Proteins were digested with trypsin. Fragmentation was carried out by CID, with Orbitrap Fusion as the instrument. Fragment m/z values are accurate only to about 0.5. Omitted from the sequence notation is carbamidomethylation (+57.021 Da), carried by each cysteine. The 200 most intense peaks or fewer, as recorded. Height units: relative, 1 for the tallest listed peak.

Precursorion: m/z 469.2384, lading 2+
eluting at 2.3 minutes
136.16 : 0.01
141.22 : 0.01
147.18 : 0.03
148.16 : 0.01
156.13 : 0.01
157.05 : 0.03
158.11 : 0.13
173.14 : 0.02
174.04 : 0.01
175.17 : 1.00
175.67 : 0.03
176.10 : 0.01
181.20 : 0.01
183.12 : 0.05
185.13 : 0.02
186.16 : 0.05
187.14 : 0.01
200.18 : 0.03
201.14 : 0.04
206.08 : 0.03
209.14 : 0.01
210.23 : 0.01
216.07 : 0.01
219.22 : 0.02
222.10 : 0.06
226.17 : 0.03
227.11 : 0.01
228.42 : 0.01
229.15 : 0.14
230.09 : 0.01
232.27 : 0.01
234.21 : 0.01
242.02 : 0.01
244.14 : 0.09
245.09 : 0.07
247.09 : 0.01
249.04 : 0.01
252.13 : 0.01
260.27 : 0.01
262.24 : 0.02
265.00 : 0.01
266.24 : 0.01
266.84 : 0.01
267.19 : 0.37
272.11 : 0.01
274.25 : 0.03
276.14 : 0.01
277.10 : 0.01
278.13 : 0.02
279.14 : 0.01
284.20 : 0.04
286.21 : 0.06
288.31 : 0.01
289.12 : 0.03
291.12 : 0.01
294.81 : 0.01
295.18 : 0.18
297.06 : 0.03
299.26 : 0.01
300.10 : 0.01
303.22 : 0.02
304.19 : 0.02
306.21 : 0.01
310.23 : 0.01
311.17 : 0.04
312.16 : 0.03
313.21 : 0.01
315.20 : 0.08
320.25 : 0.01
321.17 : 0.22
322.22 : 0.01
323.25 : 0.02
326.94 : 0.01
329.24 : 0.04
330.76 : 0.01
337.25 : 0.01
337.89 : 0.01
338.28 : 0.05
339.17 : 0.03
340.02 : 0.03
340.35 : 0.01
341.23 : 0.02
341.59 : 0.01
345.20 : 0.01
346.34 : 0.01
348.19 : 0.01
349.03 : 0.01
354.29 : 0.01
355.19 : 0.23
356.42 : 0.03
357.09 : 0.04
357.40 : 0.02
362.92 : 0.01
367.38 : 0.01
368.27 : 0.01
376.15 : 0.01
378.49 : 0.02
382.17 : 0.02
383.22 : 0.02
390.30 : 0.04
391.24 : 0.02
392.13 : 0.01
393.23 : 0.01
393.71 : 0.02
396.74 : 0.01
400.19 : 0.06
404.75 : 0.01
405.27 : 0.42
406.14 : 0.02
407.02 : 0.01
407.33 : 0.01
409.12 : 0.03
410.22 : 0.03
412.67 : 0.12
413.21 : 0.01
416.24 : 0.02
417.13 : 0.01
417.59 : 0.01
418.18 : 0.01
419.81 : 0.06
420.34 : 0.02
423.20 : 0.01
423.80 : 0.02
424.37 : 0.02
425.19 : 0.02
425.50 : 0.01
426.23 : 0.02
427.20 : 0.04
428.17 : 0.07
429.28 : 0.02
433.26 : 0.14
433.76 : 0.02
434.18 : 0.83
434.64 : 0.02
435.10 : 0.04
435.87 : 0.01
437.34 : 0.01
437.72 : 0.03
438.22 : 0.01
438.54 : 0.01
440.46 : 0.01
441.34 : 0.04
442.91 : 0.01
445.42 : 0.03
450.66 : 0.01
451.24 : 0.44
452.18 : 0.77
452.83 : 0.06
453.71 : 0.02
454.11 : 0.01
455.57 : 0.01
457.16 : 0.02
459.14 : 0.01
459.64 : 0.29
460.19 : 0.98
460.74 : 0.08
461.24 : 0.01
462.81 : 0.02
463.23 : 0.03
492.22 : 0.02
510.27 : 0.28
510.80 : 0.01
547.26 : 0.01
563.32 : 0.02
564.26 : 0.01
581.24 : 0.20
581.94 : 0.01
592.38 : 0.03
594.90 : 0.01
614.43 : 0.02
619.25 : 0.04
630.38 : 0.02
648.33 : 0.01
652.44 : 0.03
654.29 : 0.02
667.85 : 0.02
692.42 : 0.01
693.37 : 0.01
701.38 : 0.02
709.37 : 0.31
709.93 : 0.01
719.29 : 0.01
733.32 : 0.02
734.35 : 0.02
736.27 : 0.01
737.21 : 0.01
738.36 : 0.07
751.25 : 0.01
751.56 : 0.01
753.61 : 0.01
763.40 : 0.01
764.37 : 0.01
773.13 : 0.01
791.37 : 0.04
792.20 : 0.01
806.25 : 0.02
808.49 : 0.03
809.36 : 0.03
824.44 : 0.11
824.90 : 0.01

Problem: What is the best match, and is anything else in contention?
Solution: IDGAAPEHK
Confidence: near certain, 99%
Alternatives: n/a

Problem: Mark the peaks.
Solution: 147.18 (y1), 201.14 (a2), 229.15 (b2), 267.19 (y2-NH3), 284.20 (y2), 286.21 (b3), 355.19 (y7²⁺), 357.09 (b4), 412.67 (y8²⁺), 428.17 (b5), 429.28 (b5+i), 460.19 (prec-H2O²⁺), 510.27 (y4), 581.24 (y5), 652.44 (y6), 709.37 (y7), 791.37 (b8), 792.20 (b8+i), 824.44 (y8)

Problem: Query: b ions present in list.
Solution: b2, b3, b4, b5 and b8.